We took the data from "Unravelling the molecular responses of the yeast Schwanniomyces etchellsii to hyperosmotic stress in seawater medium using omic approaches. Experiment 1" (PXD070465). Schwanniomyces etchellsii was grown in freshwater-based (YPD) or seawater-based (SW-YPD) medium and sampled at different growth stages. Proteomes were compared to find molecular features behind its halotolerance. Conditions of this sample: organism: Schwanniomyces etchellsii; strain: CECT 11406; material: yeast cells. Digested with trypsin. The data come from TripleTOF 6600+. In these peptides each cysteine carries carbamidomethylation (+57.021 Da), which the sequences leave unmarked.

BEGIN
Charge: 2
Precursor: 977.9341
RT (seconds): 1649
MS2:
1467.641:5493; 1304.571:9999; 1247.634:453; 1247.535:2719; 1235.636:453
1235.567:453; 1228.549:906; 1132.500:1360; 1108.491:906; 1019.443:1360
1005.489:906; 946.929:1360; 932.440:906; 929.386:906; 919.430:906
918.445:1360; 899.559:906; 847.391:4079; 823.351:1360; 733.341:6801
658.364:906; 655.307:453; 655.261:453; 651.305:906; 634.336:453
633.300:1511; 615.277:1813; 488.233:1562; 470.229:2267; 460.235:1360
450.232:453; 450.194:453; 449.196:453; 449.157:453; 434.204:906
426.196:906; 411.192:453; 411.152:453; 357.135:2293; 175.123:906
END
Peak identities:
733.341: y6
847.391: y7 +N
1132.500: y10 +DVA
1247.535: y11 +D
1304.571: y12 +G
1467.641: y13 +Y
488.233: b5
651.305: b6 +Y
823.351: b8 +GD
1108.491: b11 +DVA
615.277: y11-H2O 2+
357.135: b4-H2O
470.229: b5-H2O
633.300: b6-H2O
1019.443: b10-H2O
Candidate peptides:
#1 DGTTLYGDDVANPWGSMR [good]
Molecular formula: C83H123N23O30S
Calculated monoisotopic mass: 1953.8527 Da
Share of listed intensity explained: 71%
Cleavages seen: 6 of 17
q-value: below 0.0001